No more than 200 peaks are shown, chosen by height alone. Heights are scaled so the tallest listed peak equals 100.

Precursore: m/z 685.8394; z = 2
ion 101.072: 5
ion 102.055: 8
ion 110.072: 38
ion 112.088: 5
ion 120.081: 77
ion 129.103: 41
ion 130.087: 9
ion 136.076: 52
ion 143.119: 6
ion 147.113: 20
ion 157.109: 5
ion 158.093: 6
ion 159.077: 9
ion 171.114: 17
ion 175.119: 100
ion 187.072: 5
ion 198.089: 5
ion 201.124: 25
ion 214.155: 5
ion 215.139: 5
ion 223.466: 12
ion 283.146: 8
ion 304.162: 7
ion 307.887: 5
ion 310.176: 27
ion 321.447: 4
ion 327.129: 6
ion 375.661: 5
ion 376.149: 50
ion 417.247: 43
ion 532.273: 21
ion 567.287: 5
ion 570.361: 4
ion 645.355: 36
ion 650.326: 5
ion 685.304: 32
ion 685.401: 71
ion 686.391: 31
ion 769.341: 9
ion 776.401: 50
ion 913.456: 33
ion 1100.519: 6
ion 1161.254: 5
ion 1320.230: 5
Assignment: IGTGEHMLDLER (very high, 99%)
Modifications: none
Precursor error: -1.3 ppm
Explained intensity: 42%
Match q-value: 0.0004
From protein: Signal recognition particle 54 kDa protein (SMACR_05070, A0A8S8ZRL2)
Residues: 273-284
Protein's organism: Sordaria macrospora
Observed mass: 1369.664 Da
Specificity: one end was not made by the enzyme
Order not fixed by the main ion series: I1-G2, T3-E5
Ions assigned:
| m/z | ion |
|---|---|
| 175.119 | y1 |
| 776.401 | y6 |
| 417.247 | y3 |
| 110.072 | imm H |
| 645.355 | y5 |
| 913.456 | y7 |
| 532.273 | y4 |
| 171.114 | b2 |
| 159.077 | int. GT |
| 102.055 | imm E |
| 304.162 | y2 |
| 143.119 | a2 |
| 158.093 | y1-NH3 |
| 187.072 | int. GE |
| 157.109 | y1-H2O |
| 112.088 | imm R-NH3 |

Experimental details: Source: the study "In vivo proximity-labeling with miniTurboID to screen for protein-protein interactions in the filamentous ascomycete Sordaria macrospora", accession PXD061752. The sample originates from Sordaria macrospora. Conditions of this sample: material: mycelium, biotin affinity-enriched proteins; medium: Biomalt maize medium. The peptides come from proteins digested with trypsin. Tandem mass spectra were obtained on Q Exactive HF. Multiply charged fragments may be listed at their singly charged m/z, since the data were charge-deconvoluted.